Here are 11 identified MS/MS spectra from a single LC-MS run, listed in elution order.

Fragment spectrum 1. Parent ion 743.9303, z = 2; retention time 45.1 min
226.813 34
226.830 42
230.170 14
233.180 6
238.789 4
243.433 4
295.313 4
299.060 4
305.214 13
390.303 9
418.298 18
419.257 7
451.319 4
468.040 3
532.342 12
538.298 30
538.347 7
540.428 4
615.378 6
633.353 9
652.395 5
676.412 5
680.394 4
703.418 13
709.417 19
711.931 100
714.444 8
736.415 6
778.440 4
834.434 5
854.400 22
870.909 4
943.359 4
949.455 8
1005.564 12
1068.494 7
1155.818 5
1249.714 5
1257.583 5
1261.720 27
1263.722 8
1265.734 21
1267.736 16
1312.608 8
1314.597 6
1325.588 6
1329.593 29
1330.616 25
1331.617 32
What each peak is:
* 451.32 = y1
* 538.35 = y2
* 652.40 = y3
* 709.42 = y4
* 418.30 = b1
* 532.34 = b2
* 778.44 = b4
* 1005.56 = y7-CH4SO
* 615.38 = b3-CH4SO
* 714.44 = b4-CH4SO
* 390.30 = a1
* 711.93 = precursor-CH4SO 2+
* 305.21 = whole tag
Leading candidate: (+304.21)-INM(+15.99)VGNSK(+304.21)
Posterior probability: 90%
Probably mixed in: (+304.21)-NVDNSDSYLR (2+), giving y4 538.30, b3 633.35, y7 854.40, b6 949.46, y9 1068.49

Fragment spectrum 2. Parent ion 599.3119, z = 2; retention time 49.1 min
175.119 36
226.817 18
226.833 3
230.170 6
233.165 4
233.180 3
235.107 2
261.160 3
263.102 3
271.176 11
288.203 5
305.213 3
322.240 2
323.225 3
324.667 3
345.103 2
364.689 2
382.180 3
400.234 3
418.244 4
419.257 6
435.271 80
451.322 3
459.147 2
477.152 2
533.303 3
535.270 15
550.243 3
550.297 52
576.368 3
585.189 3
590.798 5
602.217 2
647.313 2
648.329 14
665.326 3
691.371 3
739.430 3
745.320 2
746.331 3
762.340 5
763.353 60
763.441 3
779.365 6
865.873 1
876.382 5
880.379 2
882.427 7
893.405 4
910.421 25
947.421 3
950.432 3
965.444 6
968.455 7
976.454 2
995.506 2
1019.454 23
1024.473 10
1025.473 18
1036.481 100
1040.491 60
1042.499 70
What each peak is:
* 175.12 = y1
* 288.20 = y2
* 435.27 = y3
* 550.30 = y4
* 665.33 = y5
* 779.37 = y6
* 419.26 = b1
* 533.30 = b2
* 648.33 = b3
* 763.35 = b4
* 910.42 = b5
* 271.18 = y2-NH3
* 418.24 = y3-NH3
* 647.31 = y5-H2O
* 762.34 = y6-NH3
* 746.33 = b4-NH3
* 882.43 = a5
* 590.80 = precursor-NH3 2+
* 233.17 = internal FL-CO
* 235.11 = internal DF-CO
* 261.16 = internal FL
* 263.10 = internal DF
* 345.10 = internal NDD
* 305.21 = whole tag
Leading candidate: (+304.21)-NNDDFLR
Posterior probability: 99%

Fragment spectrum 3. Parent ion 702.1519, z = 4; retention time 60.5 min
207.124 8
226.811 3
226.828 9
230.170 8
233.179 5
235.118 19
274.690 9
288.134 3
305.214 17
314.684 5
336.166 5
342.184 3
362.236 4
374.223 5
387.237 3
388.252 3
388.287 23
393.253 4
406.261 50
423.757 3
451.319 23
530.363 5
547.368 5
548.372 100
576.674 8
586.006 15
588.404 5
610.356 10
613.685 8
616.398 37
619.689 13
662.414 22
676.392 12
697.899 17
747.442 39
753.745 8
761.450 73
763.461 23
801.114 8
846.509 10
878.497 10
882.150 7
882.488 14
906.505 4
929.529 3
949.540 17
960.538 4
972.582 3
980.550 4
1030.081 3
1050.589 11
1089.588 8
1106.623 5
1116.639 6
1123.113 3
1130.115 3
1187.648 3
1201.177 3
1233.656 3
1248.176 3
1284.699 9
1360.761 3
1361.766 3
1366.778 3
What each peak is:
* 451.32 = y1
* 548.37 = y2
* 274.69 = y2 2+
* 662.41 = y3
* 763.46 = y4
* 949.54 = y5
* 1050.59 = y6
* 1187.65 = y7
* 1284.70 = y8
* 980.55 = y11 2+
* 1030.08 = y12 2+
* 406.26 = b1
* 616.40 = b3
* 747.44 = b4
* 846.51 = b5
* 1089.59 = b7
* 761.45 = b8 2+
* 586.01 = b10 3+
* 619.69 = b11 3+
* 530.36 = y2-H2O
* 588.40 = a3
* 697.90 = precursor-NH3 4+
* 207.12 = internal PH-CO
* 235.12 = internal PH
* 288.13 = internal TW
* 336.17 = internal PHT
* 342.18 = internal PIM
* 676.39 = internal NEK(+304.21)
* 305.21 = whole tag
Leading candidate: (+304.21)-TPIMVNEK(+304.21)PHTWTNPK(+304.21)
Posterior probability: 99%

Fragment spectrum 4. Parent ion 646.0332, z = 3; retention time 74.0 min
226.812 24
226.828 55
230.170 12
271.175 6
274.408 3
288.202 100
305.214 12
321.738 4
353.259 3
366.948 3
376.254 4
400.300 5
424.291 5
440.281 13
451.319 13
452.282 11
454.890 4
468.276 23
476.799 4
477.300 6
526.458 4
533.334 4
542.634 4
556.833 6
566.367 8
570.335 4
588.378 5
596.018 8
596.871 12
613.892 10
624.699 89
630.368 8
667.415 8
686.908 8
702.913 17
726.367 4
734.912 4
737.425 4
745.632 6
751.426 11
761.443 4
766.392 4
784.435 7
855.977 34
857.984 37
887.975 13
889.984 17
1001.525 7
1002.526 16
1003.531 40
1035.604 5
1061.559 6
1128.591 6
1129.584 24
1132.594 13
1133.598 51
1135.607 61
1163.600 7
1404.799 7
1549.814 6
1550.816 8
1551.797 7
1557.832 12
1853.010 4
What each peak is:
* 288.20 = y2
* 734.91 = y9 2+
* 468.28 = b1
* 556.83 = b4 2+
* 630.37 = b5 2+
* 686.91 = b6 2+
* 751.43 = b7 2+
* 271.18 = y2-NH3
* 702.91 = y9-CH4SO 2+
* 440.28 = a1
* 624.70 = precursor-CH4SO 3+
* 305.21 = whole tag
Leading candidate: (+304.21)-YPDK(+304.21)FLEM(+15.99)IR
Posterior probability: 98%

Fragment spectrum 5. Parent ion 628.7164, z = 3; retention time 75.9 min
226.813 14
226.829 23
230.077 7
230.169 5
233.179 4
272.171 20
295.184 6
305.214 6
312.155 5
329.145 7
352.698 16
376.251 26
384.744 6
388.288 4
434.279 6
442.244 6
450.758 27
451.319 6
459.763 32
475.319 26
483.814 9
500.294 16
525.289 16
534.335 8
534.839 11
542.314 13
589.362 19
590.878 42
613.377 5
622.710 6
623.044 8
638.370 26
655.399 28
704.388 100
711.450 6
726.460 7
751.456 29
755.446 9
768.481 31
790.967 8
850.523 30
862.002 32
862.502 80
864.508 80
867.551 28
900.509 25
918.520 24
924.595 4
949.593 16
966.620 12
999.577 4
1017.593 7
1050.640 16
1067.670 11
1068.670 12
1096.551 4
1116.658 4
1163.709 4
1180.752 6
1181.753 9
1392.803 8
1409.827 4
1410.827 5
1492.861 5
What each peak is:
* 272.17 = y2
* 542.31 = y4
* 655.40 = y5
* 768.48 = y6
* 384.74 = y6 2+
* 867.55 = y7
* 434.28 = y7 2+
* 966.62 = y8
* 483.81 = y8 2+
* 1067.67 = y9
* 534.34 = y9 2+
* 1180.75 = y10
* 590.88 = y10 2+
* 1409.83 = y12
* 376.25 = b1
* 475.32 = b2
* 589.36 = b3
* 704.39 = b4
* 918.52 = b6
* 1017.59 = b7
* 1116.66 = b8
* 525.29 = y4-NH3
* 638.37 = y5-NH3
* 751.46 = y6-NH3
* 850.52 = y7-NH3
* 949.59 = y8-NH3
* 1050.64 = y9-NH3
* 1392.80 = y12-NH3
* 900.51 = b6-H2O
* 999.58 = b7-H2O
* 622.71 = precursor-H2O 3+
* 623.04 = precursor-NH3 3+
* 230.08 = internal ND
* 329.15 = internal VND
* 305.21 = whole tag
* 534.84 = y9 2+ iso1
* 1068.67 = y9 iso1
* 1181.75 = y10 iso1
* 1410.83 = y12 iso1
Leading candidate: (+304.21)-AVNDLTVVILNRPR
Posterior probability: 99%

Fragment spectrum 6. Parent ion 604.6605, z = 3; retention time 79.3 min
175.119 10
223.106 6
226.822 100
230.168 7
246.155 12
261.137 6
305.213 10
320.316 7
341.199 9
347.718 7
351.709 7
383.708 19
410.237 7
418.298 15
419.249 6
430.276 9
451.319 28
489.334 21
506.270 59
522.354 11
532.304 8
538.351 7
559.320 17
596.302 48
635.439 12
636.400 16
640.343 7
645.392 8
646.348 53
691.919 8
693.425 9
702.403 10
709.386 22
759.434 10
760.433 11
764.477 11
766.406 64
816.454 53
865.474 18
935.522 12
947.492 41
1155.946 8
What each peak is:
* 175.12 = y1
* 246.16 = y2
* 430.28 = y4
* 559.32 = y5
* 646.35 = y6
* 759.43 = y7
* 816.45 = y8
* 947.49 = y9
* 596.30 = b3
* 709.39 = b4
* 766.41 = b5
* 865.47 = b6
* 532.30 = b3-CH4SO
* 645.39 = b4-CH4SO
* 305.21 = whole tag
Leading candidate: (+304.21)-SM(+15.99)GLGVMGISEALAR
Posterior probability: 99%
Probably mixed in: (+304.21)-LAFGQNIELAK(+304.21) (3+), giving y1 451.32, b2 489.33, y2 522.35, y3 635.44, b3 636.40, b4 693.43, y4 764.48, b6 935.52

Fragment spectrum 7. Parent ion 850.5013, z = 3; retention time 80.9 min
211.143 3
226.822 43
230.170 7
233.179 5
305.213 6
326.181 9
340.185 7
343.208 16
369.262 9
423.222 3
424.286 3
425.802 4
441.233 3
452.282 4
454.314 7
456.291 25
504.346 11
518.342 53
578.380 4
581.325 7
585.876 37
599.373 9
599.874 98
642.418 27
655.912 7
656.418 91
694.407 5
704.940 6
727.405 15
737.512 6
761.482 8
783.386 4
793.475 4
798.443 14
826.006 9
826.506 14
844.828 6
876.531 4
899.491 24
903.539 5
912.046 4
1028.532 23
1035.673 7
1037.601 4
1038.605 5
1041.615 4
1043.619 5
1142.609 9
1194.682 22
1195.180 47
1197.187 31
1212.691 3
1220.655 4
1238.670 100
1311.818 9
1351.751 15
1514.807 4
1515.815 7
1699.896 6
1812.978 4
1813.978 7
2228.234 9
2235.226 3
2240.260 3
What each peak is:
* 343.21 = y3
* 456.29 = y4
* 727.41 = y7
* 798.44 = y8
* 899.49 = y9
* 1028.53 = y10
* 1238.67 = y12
* 1351.75 = y13
* 1514.81 = y14
* 1699.90 = y16
* 1812.98 = y17
* 737.51 = b1
* 369.26 = b1 2+
* 425.80 = b2 2+
* 454.31 = b3 2+
* 1035.67 = b4
* 518.34 = b4 2+
* 599.87 = b5 2+
* 1311.82 = b6
* 656.42 = b6 2+
* 704.94 = b7 2+
* 761.48 = b8 2+
* 826.01 = b9 2+
* 876.53 = b10 2+
* 912.05 = b11 2+
* 326.18 = y3-NH3
* 1220.66 = y12-H2O
* 903.54 = b11-NH3 2+
* 1038.61 = b14-H2O 2+
* 844.83 = precursor-NH3 3+
* 211.14 = internal LP
* 340.19 = internal PLE
* 441.23 = internal PLET
* 305.21 = whole tag
* 826.51 = b9 2+ iso1
* 1515.82 = y14 iso1
* 1813.98 = y17 iso1
Leading candidate: (+304.21)-K(+304.21)LGQYLPLETAAAEIPAR
Posterior probability: 99%

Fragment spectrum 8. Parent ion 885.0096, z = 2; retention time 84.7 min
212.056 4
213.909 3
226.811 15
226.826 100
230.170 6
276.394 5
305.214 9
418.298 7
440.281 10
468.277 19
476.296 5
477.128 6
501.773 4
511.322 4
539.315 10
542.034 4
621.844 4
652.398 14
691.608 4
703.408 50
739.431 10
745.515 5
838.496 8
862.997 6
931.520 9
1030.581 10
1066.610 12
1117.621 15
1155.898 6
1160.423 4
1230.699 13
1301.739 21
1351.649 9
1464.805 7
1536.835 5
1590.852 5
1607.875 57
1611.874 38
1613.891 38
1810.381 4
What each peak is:
* 703.41 = y6
* 931.52 = y8
* 1030.58 = y9
* 1117.62 = y10
* 1230.70 = y11
* 1301.74 = y12
* 468.28 = b1
* 539.32 = b2
* 652.40 = b3
* 739.43 = b4
* 838.50 = b5
* 1066.61 = b7
* 440.28 = a1
* 511.32 = a2
* 305.21 = whole tag
Leading candidate: (+304.21)-YALSVIDVTNTLR
Posterior probability: 99%

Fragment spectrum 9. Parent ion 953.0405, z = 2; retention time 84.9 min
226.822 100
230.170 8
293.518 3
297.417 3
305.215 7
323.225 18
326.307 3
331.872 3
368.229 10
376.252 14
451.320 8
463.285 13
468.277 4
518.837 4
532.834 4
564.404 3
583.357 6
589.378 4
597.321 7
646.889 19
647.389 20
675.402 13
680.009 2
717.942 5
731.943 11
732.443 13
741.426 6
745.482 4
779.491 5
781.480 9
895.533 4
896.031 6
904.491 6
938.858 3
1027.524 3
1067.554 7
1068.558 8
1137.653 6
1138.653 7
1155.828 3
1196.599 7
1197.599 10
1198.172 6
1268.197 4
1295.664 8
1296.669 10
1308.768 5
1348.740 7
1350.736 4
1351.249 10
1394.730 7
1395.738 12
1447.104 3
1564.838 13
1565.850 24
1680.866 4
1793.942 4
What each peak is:
* 451.32 = y1
* 564.40 = y2
* 779.49 = y4
* 1308.77 = y8
* 468.28 = b1
* 597.32 = b2
* 1027.52 = b5
* 305.22 = whole tag
Leading candidate: (+304.21)-YEPWFVSQIK(+304.21)
Posterior probability: 90%

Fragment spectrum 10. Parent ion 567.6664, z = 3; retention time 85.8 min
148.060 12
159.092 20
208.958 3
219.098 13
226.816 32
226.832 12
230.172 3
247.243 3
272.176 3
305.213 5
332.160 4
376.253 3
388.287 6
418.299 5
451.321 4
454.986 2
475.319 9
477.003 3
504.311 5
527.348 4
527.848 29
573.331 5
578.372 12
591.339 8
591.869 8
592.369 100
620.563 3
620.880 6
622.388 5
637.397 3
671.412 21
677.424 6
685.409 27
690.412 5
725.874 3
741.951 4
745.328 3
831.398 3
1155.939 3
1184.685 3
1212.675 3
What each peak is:
* 148.06 = y1
* 219.10 = y2
* 418.30 = b1
* 475.32 = b2
* 622.39 = b3
* 527.85 = b4 2+
* 592.37 = b5 2+
* 685.41 = b6 2+
* 741.95 = b7 2+
* 637.40 = internal GFK(+304.21)
* 159.09 = Imm-W
* 305.21 = whole tag
Leading candidate: (+304.21)-LGFK(+304.21)EWLAE
Posterior probability: 99%

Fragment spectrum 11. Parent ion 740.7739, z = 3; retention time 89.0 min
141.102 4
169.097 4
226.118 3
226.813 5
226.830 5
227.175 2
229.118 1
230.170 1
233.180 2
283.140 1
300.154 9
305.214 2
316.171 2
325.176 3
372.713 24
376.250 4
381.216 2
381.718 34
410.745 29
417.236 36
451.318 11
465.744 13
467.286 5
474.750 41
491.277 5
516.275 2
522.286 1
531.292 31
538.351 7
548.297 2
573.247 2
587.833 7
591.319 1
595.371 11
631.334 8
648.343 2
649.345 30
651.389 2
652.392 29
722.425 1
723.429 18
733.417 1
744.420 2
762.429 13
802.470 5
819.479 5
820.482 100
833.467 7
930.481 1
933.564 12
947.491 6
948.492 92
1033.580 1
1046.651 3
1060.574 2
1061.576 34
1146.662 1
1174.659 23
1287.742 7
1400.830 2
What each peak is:
* 451.32 = y1
* 538.35 = y2
* 595.37 = y3
* 652.39 = y4
* 723.43 = y5
* 820.48 = y6
* 410.75 = y6 2+
* 933.56 = y7
* 467.29 = y7 2+
* 1046.65 = y8
* 376.25 = b1
* 491.28 = b2
* 548.30 = b3
* 649.35 = b4
* 762.43 = b5
* 833.47 = b6
* 948.49 = b7
* 1061.58 = b8
* 1174.66 = b9
* 1287.74 = b10
* 1400.83 = b11
* 802.47 = y6-H2O
* 631.33 = b4-H2O
* 744.42 = b5-H2O
* 930.48 = b7-H2O
* 1033.58 = a8
* 1146.66 = a9
* 141.10 = internal PA-CO
* 169.10 = internal PA
* 226.12 = internal PAG
* 227.18 = internal LL
* 229.12 = internal DL
* 283.14 = internal PAGG
* 300.15 = internal LAD
* 305.21 = whole tag
Leading candidate: (+304.21)-ADGTLADLLILPAGGSK(+304.21)
Posterior probability: 99%

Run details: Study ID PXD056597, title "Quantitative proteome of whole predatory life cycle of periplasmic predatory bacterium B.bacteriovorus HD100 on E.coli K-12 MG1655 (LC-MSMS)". Origin (species): Bdellovibrio bacteriovorus HD100. Cleavage enzyme: trypsin. Measured on Orbitrap Fusion Lumos.